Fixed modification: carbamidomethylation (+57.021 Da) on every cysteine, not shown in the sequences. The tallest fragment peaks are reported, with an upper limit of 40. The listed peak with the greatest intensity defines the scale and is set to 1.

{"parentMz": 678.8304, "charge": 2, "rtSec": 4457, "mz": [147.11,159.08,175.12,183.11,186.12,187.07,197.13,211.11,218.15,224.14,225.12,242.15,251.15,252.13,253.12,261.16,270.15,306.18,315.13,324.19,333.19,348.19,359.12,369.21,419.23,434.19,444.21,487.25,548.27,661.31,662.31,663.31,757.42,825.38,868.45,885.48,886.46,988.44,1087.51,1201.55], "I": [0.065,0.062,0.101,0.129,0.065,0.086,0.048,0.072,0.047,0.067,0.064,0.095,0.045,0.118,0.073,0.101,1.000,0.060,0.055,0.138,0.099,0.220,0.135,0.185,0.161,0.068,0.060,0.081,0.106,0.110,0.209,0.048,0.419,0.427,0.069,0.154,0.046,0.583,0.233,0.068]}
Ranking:
1. [Acetyl]-INVYYNEASGGK, 0.80
2. something else, 0.20
Precursor neutral mass: 1355.646 Da
Fragment annotation: 147.11 -> y1, 159.08 -> internal AS, 186.12 -> y2-18, 242.15 -> a2, 252.13 -> b2-18, 253.12 -> b2-17, 261.16 -> y3, 270.15 -> b2, 315.13 -> internal NEA, 348.19 -> y4, 369.21 -> b3, 419.23 -> y5, 548.27 -> y6, 662.31 -> y7, 825.38 -> y8, 988.44 -> y9, 1087.51 -> y10, 1201.55 -> y11

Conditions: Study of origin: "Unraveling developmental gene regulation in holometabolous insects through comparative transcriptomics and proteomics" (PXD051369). Biological source: Bombyx mori. Experimental condition: material: whole animal; time: pupa, day 3 post-pupation; stage: pupa. Protein cleavage by trypsin. Mass spectrometer Orbitrap Exploris 480, fragmentation HCD.